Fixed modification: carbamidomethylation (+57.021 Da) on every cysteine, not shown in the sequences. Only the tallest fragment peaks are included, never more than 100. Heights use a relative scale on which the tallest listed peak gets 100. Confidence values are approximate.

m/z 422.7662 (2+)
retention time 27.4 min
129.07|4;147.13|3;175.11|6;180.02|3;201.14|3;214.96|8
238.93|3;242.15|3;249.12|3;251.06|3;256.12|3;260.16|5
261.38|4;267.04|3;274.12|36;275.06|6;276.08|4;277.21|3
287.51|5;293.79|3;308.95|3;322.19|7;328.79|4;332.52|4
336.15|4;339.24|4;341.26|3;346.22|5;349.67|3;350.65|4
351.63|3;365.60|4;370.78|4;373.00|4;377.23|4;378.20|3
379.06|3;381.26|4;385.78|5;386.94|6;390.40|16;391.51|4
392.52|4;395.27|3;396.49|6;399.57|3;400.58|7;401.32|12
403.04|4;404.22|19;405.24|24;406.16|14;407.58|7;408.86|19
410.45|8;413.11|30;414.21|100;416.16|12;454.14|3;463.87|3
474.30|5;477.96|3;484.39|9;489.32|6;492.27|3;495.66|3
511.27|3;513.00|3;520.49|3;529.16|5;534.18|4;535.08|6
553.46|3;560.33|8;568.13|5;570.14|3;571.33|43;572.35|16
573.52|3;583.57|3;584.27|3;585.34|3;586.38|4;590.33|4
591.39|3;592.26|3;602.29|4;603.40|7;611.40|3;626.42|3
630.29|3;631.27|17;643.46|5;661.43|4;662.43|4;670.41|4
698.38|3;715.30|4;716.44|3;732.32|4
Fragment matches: parent-H2O^2+ = 414.21; b5 = 571.33; y2 = 274.12; b5 13C = 572.35; y5 = 603.40; y1 = 175.11; y4 = 474.30; b6 = 670.41; b2 = 242.15
Ranked matches:
1. IKEVTVR (prob. 0.60)
2. something else (prob. 0.40)

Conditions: Sample: Homo sapiens. Peptides were generated by digestion with trypsin. The spectra come from LTQ Orbitrap Elite, and fragmentation was by CID. Fragments were measured at unit resolution, so match them within 0.5 m/z.